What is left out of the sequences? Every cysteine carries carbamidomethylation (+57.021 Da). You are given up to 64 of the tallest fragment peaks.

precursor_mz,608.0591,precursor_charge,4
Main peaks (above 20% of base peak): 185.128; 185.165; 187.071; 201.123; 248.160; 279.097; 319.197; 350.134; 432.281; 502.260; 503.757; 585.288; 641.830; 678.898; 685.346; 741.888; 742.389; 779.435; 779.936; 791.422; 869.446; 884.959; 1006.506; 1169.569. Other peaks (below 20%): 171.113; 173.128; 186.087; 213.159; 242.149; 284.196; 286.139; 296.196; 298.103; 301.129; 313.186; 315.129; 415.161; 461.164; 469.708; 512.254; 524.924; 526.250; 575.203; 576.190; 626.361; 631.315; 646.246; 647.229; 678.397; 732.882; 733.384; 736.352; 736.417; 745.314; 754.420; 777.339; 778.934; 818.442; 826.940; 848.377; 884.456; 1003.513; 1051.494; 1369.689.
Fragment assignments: 742.389 (y13^2+ M+1), 741.888 (y13^2+), 685.346 (y12^2+), 319.197 (y3), 503.757 (y9^2+), 185.128 (b2), 585.288 (y10^2+), 1006.506 (y9), 248.160 (y2), 869.446 (y8), 279.097 (int. YD), 350.134 (int. GEY), 791.422 (y14^2+), 1169.569 (y10), 187.071 (int. GE), 884.959 (y16^2+ M+1), 185.165 (int. VL-28), 641.830 (y11^2+), 432.281 (y4), 201.123 (int. LS), 173.128 (int. LS-28), 848.377 (b8), 754.420 (y7), 826.940 (y15^2+), 777.339 (b7), 884.456 (y16^2+), 313.186 (b3), 733.384 (y13-18^2+ M+1), 626.361 (y6), 732.882 (y13-18^2+), 171.113 (int. AV), 301.129 (int. YH), 315.129 (int. QGE), 286.139 (int. DAV), 284.196 (int. AVL), 1369.689 (y12), 242.149 (int. LQ), 213.159 (int. VL), 186.087 (int. QG)
Peptide: ALQGEYDAVLSLYHDQGHIATK (99%)
Modifications: none
Elemental formula: C108H165N29O35
Calculated monoisotopic mass: 2428.2023 Da
Error: +2.1 ppm
Intensity explained: 74%
Cleavages seen: 16 of 21
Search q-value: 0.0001
From protein: 4-hydroxythreonine-4-phosphate dehydrogenase (pdxA, B5Y706)
Protein positions: 254-275
Protein's organism: Coprothermobacter proteolyticus
Precursor neutral mass: 2428.207 Da
Stretches of unproven order: A1-L2, G4-Y6, G17-H18, T21-K22

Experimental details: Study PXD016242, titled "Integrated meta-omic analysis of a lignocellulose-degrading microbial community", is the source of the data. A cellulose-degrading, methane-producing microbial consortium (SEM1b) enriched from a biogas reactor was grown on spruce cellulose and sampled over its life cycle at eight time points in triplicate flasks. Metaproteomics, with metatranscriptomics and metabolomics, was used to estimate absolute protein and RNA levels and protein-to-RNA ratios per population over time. Conditions of this sample: organism: SEM1b microbial consortium (Ruminiclostridium thermocellum, Coprothermobacter proteolyticus, Methanothermobacter thermautotrophicus and others); material: cells from culture; medium: spruce cellulose medium; time: 13 h. Proteins were proteolysed with trypsin. Instrument: Q Exactive, HCD.